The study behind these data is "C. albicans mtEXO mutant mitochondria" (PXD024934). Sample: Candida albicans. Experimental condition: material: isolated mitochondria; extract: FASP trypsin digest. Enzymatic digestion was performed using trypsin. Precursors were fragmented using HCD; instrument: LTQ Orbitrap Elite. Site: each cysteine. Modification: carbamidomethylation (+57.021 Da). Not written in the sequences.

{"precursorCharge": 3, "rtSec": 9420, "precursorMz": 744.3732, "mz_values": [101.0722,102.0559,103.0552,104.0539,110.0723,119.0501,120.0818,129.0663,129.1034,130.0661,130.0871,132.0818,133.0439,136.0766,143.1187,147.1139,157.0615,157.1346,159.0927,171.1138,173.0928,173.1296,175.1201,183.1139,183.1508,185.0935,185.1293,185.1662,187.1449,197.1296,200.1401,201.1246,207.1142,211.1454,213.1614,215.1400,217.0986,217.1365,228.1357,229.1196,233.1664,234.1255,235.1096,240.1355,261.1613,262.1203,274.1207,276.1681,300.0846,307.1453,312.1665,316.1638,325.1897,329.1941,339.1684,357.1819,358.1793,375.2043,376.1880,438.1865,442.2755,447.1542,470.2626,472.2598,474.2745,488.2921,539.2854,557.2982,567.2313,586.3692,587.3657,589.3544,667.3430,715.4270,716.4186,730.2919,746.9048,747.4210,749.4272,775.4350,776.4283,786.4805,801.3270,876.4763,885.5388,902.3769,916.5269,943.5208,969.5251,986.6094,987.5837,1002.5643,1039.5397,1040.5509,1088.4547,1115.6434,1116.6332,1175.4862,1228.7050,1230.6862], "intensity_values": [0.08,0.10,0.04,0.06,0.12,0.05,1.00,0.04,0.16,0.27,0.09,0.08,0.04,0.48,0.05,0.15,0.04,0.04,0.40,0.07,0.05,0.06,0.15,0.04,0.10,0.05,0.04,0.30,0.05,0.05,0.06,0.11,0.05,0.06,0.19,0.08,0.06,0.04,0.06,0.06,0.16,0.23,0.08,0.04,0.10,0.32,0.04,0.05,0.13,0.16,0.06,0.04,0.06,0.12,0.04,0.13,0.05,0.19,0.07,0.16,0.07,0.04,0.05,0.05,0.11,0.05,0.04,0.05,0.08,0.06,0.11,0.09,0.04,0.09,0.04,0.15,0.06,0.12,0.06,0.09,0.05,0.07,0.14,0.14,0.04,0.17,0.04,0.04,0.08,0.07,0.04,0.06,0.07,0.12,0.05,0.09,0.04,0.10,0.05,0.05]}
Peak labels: 120.0818 is F immonium | 136.0766 is Y immonium | 159.0927 is W immonium | 185.1662 is a2+ | 375.2043 is int(IFN) | 213.1614 is b2+ | 902.3769 is y7+ | 438.1865 is y3+ | 307.1453 is y2+ | 129.1034 is y1-H2O+ | 730.2919 is y5+ | 147.1139 is y1+ | 801.3270 is y6+ | 357.1819 is int(PSTA) | 587.3657 is b5+ | 474.2745 is b4+ | 1175.4862 is y9+ | 102.0559 is E immonium | 130.0871 is y1-NH3+ | 567.2313 is y4+ | 325.1897 is int(NIP) | 104.0539 is M immonium | 1088.4547 is y8+ | 470.2626 is int(PSTAI) | 472.2598 is int(FNIP) | 557.2982 is int(PSTAIS) | 488.2921 is int(IFNI) | 133.0439 is C(cam) immonium | 943.5208 is b9+
What it could be:
#1 VIFNIPSTAISWTAYEMCK, probability 0.99
Theoretical neutral mass: 2230.0802 Da
Share of listed intensity explained: 47%
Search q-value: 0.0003
From protein: Mitochondrial thiamine pyrophosphate carrier 1 (MRS4, Q5A2T7)
Location: 298-316
Species: Candida albicans
Observed mass: 2230.098 Da